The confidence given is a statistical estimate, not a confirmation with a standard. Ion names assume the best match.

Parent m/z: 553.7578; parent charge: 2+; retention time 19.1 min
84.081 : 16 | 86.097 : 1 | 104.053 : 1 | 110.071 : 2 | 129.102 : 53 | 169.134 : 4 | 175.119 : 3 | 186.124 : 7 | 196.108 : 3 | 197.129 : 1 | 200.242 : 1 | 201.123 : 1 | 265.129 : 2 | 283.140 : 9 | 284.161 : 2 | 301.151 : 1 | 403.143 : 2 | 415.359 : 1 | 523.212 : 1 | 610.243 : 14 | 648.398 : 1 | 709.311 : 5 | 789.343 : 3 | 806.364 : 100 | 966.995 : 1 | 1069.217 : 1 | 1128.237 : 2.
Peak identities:
mz,ion
84.081,K-NH3 immonium
104.053,M immonium
169.134,int(PV-CO)
175.119,y1+
186.124,int(GK)
197.129,int(PV)
283.140,b3-H2O+
284.161,int(PVS)
301.151,b3+
523.212,y4+
610.243,y5+
709.311,y6+
789.343,y7-NH3+
806.364,y7+
Suggested sequence: DGKPVSMGC[Carbamidomethyl]R (confidence 0.99)
PTMs: carbamidomethylation on C9 | Molecular formula: C43H75N15O15S2 | Theoretical neutral mass: 1105.5008 Da | Precursor mass error: +0.2 ppm | Cleavages seen: 5 of 9 | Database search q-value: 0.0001 | Observed mass: 1105.501 Da

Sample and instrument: The biological source of the sample is Schistosoma mansoni. The sample: material: esophageal fragment; time: adult, 45 days after mouse infection. Digest: trypsin.